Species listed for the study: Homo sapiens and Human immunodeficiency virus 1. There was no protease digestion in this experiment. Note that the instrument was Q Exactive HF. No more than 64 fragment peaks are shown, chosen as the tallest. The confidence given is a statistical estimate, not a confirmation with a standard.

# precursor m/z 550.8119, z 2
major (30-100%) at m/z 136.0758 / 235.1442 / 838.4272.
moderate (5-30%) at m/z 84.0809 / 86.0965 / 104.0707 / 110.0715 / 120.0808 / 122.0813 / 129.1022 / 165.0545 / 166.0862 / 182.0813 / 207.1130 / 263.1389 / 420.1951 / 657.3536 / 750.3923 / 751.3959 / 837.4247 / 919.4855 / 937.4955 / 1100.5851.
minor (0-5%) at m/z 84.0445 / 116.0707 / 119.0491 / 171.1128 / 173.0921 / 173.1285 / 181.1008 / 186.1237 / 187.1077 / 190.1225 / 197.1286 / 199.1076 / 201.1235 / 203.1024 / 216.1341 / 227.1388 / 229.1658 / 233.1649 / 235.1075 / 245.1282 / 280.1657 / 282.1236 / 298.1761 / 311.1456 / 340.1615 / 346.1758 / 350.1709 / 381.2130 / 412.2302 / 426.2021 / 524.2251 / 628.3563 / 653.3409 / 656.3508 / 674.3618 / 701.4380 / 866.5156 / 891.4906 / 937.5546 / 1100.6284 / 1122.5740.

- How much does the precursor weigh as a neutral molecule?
  1099.609 Da, the result of (m/z minus 1.00728) times 2.

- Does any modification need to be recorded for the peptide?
  None.

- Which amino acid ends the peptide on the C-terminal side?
  Phenylalanine, F.

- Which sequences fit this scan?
  YAMKLLSKF
Confidence in the match: 90%

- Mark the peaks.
  136.08: imm Y
120.08: imm F
86.10: imm L/I
84.08: imm K-17
207.11: a2
166.09: y1
235.11: b2
381.21: y3
937.55: y8
866.52: y7
Likely also present: YVSPRAPFY, charge 2, m/z 550.28; its peaks: y1 182.08, b2 263.14, b3 350.17, y3 426.20, y5 653.34, b6 674.36, y6 750.39, y7 837.42